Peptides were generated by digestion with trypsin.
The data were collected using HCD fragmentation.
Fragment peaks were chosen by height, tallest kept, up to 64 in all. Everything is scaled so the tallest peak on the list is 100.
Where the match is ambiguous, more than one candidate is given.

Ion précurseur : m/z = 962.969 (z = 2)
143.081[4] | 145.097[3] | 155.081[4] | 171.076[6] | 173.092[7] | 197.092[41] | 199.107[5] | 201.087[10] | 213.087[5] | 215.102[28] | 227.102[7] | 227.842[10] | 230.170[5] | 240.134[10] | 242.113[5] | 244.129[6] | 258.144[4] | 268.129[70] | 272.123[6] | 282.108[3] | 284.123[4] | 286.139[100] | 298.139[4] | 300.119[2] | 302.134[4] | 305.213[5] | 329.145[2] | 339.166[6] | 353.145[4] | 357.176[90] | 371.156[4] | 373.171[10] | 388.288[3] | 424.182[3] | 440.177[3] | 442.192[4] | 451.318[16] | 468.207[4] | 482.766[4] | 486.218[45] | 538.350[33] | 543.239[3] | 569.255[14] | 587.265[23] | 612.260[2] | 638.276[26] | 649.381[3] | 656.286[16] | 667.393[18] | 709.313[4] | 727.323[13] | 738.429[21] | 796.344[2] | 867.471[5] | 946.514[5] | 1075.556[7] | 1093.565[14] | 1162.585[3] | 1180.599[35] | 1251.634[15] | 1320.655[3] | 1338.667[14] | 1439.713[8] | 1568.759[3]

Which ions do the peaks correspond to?
143.081 = int AA, 145.097 = int TA-CO, 155.081 = int TA-H2O, 173.092 = int TA, 197.092 = b2-H2O, 199.107 = int EP-CO, 201.087 = int AE, 215.102 = b2, 227.102 = int EP, 244.129 = int TAA, 258.144 = a3, 268.129 = b3-H2O, 272.123 = int AAE, 284.123 = int AET-H2O, 286.139 = b3, 298.139 = int PEA, 302.134 = int AET, 305.213 = whole tag, 339.166 = b4-H2O, 357.176 = b4, 373.171 = int TAAE, 451.318 = y1, 468.207 = b5-H2O, 486.218 = b5, 538.350 = y2, 569.255 = b6-H2O, 587.265 = b6, 649.381 = y3-H2O, 656.286 = b7-H2O, 667.393 = y3, 727.323 = b8-H2O, 738.429 = y4, 867.471 = y5, 946.514 = y6-H2O, 1075.556 = y7-H2O, 1093.565 = y7, 1162.585 = y8-H2O, 1180.599 = y8, 1251.634 = y9, 1320.655 = y10-H2O, 1338.667 = y10, 1439.713 = y11, 1568.759 = y12

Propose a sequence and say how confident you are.
(ac)-ATAAETSASEPEAESK(tmtpro)
Posterior probability: 99%